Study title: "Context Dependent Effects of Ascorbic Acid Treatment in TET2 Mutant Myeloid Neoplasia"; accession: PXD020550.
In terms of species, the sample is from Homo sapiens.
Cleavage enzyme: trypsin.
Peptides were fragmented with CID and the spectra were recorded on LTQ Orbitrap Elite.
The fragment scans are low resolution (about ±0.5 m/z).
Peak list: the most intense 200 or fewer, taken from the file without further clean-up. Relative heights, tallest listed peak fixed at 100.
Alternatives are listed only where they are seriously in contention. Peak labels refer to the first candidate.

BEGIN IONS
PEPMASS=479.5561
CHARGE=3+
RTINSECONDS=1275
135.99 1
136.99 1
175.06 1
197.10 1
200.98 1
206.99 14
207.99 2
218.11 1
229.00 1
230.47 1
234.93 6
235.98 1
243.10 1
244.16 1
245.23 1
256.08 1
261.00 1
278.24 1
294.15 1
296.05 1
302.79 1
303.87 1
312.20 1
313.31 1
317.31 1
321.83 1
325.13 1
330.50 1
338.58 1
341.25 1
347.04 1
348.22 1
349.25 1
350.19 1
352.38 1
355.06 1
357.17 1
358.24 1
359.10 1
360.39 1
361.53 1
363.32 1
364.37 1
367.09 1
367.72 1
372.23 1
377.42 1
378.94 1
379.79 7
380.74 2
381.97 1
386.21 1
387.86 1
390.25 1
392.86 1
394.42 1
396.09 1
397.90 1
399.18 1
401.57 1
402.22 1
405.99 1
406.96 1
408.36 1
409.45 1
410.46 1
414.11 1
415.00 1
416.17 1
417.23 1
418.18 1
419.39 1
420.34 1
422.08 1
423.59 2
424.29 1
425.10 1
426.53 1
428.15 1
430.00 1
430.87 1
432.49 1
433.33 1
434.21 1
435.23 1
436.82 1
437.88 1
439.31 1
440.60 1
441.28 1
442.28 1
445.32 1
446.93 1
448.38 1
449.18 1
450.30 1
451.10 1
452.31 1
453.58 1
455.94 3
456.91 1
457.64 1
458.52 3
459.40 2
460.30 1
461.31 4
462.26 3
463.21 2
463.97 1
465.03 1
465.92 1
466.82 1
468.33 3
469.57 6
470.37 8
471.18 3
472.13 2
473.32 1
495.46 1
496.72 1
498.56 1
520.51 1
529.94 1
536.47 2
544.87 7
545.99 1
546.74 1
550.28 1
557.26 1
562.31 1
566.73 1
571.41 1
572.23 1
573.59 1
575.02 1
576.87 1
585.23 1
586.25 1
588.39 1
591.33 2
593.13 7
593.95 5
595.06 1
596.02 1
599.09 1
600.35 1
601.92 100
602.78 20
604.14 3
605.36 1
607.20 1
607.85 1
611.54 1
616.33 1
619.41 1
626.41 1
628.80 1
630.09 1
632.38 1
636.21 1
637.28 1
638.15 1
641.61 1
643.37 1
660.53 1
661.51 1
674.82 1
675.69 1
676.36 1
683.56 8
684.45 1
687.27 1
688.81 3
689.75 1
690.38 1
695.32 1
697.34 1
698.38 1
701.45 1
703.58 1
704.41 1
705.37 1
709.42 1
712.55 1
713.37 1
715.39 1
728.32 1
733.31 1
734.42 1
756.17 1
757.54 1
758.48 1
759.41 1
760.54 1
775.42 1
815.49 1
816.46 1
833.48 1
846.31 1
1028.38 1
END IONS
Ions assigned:
- 604.14: y4
- 423.59: y6^2+ +IE
- 544.87: y8^2+ +NQ
- 601.92: y9^2+ +N
- 683.56: y10^2+ +Y
- 455.94: y10^3+
- 234.93: b2 +AY
- 206.99: a2
Proposed peptides:
* AYNNQIEYEHR | 99%
Formula: C62H89N19O21 | Mass error: -1.1 ppm | Source protein: Methylcytosine dioxygenase TET2 (TET2, Q6N021) | Taxon: Homo sapiens | Peptide ends: one end was not made by the enzyme